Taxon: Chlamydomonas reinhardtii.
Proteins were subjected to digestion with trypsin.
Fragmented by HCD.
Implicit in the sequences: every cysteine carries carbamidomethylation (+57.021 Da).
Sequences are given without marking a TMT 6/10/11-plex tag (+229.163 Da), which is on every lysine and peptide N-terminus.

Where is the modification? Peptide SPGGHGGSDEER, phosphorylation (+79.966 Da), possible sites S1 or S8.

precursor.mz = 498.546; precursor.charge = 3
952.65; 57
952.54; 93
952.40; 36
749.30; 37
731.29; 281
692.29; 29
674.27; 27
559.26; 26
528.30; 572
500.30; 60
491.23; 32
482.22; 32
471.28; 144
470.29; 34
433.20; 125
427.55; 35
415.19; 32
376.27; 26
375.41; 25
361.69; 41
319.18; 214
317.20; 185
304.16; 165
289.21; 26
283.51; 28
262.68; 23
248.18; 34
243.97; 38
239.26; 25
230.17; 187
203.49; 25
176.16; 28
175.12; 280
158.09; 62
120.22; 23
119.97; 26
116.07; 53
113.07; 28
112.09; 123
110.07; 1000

A modification at S8 accounts for b1 at 317.20, b3 at 471.28 and b4 at 528.30, whereas one at S1 does not. SPGGHGGS(ph)DEER, modified at S8.

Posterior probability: 99%
Ion assignments: Imm-H at 110.07, b4 at 528.30, y7-H3PO4 at 731.29, y1 at 175.12, whole tag at 230.17, b1 at 317.20, y2 at 304.16, b3 at 471.28, y3 at 433.20, Imm-R-NH3 at 112.09, y1-NH3 at 158.09, a4 at 500.30, b6 2+ at 361.69, b9-H3PO4 2+ at 482.22, y3-H2O at 415.19, y6-H3PO4 at 674.27, a1 at 289.21